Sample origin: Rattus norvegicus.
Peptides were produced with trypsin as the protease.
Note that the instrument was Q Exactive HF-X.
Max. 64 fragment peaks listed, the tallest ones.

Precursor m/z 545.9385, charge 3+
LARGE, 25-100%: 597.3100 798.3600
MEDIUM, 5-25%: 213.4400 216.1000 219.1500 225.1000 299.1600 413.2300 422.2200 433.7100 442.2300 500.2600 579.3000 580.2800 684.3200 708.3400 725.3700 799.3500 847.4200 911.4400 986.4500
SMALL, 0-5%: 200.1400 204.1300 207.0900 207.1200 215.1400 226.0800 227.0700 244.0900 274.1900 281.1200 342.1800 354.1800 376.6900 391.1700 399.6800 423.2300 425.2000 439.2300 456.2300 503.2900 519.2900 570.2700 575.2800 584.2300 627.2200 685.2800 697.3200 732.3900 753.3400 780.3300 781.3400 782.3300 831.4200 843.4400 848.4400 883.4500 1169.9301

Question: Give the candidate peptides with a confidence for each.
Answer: LTSHMNNLQPSHTR
Confidence: 99%

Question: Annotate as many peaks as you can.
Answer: 207.09 -> int. SH-18 | 207.12 -> y3^2 | 215.14 -> b2 | 225.10 -> int. SH | 299.16 -> y5^2 | 342.18 -> int. NNL | 354.18 -> y6-18^2 | 391.17 -> b7-17^2 | 399.68 -> b7^2 | 413.23 -> y3 | 439.23 -> b4 | 456.23 -> b8^2 | 500.26 -> y4 | 570.27 -> b5 | 579.30 -> y5-18 | 580.28 -> y5-17 | 597.31 -> y5 | 684.32 -> b6 | 708.34 -> y6-17 | 725.37 -> y6 | 753.34 -> y13-17^2 | 781.34 -> b7-17 | 798.36 -> b7 | 883.45 -> a8 | 911.44 -> b8

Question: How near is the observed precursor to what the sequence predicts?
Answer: Error -0.6 ppm vs. calculated m/z 545.9389.

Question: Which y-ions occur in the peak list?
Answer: y3, y4, y5 and y6.

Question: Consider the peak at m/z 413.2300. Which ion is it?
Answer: m/z 413.2300 = y3; the last 3 residues (HTR), charge 1+.